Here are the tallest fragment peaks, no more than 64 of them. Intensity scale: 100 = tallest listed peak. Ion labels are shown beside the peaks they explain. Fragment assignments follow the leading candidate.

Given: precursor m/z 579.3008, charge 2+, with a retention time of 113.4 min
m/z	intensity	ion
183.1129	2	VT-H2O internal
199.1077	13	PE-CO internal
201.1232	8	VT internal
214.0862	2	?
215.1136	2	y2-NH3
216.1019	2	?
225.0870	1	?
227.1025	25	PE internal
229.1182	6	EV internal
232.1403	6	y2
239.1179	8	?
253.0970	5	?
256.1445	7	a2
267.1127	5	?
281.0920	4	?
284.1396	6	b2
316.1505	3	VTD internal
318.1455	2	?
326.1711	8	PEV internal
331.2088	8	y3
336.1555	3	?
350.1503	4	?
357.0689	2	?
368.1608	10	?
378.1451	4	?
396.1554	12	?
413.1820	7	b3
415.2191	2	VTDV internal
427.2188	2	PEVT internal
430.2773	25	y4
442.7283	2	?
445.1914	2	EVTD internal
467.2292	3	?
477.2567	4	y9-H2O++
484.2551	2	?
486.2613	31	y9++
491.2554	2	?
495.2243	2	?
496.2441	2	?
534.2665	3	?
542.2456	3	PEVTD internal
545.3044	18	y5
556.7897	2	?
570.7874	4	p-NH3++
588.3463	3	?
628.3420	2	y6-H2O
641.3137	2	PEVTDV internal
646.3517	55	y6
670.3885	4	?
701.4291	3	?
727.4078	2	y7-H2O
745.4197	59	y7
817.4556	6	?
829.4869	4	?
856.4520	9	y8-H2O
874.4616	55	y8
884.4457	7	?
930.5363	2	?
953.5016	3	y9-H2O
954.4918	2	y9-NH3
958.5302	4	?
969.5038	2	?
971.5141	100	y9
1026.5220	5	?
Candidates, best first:
* WPEVTDVVGR [0.99]
Monoisotopic mass: 1156.5877 Da
Mass error: -0.5 ppm
Matched intensity: 80%
Organism: Chlorobaculum tepidum
Observed mass: 1156.587 Da
Order not fixed by the main ion series: G9-R10

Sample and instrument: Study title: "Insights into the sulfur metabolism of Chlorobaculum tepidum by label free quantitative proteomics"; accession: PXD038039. Species: Chlorobaculum tepidum TLS. Sample details: material: whole cell lysate; time: 20 hours post incubation. Proteins were digested with trypsin. MS2 fragmentation method: HCD.